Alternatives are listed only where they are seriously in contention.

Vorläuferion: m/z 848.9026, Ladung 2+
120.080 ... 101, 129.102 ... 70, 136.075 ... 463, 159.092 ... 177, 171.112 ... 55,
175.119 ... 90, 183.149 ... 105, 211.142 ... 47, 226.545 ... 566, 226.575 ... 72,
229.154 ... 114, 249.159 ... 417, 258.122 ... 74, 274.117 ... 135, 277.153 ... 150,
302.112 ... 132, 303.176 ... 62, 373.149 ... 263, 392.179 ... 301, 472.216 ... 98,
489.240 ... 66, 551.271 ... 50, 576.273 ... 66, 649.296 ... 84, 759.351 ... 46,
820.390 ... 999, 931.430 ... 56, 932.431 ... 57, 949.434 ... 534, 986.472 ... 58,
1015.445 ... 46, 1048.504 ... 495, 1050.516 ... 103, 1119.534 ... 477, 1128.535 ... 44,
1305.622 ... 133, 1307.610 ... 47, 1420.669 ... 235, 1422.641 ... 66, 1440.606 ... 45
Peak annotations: imm F (120.080) | imm Y (136.075) | imm W (159.092) | internal AV (171.112) | y1 (175.119) | a2 (249.159) | internal WA (258.122) | internal DW-CO (274.117) | b2 (277.153) | internal DW (302.112) | y3 (303.176) | internal DWA (373.149) | b3 (392.179) | y5-NH3 (472.216) | y5 (489.240) | y11-H2O++ (551.271) | y6 (576.273) | b5 (649.296) | y8 (820.390) | y9-H2O (931.430) | y9-H2O isotope (932.431) | y9 (949.434) | y10 (1048.504) | y11 (1119.534) | y12 (1305.622)
Top candidate: YIDWAVEPFSGEAGR [99%]
Formula: C78H109N19O24
Theoretical neutral mass: 1695.7893 Da
Precursor error: +0.8 ppm
Cleavages seen: 10 of 14
Protein: HD domain-containing protein (CBS1_04265, A0ABX5QRE7)
Species: Fervidobacterium changbaicum
Precursor neutral mass: 1695.791 Da
Order not fixed by the main ion series: Y1-I2, P8-F9, G11-E12, A13-G14

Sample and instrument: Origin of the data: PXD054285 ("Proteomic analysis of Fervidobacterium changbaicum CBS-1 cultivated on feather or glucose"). Species: Fervidobacterium changbaicum. Experimental condition: strain: CBS-1; genome: CP026721. Peptides were produced with trypsin as the protease. Source instrument: Orbitrap Exploris 480.